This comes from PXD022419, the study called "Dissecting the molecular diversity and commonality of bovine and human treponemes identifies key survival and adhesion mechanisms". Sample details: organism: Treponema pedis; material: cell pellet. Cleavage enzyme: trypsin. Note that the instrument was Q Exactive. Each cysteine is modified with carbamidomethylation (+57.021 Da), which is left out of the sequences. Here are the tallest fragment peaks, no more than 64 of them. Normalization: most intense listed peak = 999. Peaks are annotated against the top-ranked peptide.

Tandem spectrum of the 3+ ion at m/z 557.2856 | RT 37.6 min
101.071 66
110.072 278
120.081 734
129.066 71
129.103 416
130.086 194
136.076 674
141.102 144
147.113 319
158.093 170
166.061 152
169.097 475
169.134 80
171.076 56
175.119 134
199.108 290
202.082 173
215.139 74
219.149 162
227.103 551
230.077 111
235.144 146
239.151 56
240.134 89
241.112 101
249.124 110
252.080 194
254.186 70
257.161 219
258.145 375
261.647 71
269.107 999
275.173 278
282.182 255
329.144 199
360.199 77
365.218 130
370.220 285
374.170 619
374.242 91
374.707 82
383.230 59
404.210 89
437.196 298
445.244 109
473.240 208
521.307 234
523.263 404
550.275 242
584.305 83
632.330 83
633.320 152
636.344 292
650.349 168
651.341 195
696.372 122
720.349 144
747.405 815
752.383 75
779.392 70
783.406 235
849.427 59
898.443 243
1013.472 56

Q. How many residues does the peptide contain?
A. It contains 15 residues.

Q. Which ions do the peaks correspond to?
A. 147.113 y1 +K, 275.173 y2 +Q, 374.242 y3 +V, 521.307 y4 +F, 650.349 y5 +E, 747.405 y6 +P, 269.107 b2 +MH, 437.196 b4 +PA, 550.275 b5 +I, 129.103 y1-H2O, 130.086 y1-NH3, 257.161 y2-H2O, 258.145 y2-NH3, 632.330 y5-H2O, 633.320 b6-H2O, 720.349 b7-H2O, 241.112 a2, 282.182 internal-PAI, 374.170 internal-PEF, 383.230 internal-PAIT, 473.240 internal-PEFV, 584.305 internal-PAITSN, 101.071 imm. Q, 110.072 imm. H, 120.081 imm. F

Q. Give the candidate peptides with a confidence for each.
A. MHPAITSNAPEFVQK - 99%

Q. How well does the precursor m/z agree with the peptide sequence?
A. The theoretical value, m/z 557.2837, yields a relative error of +3.3 ppm.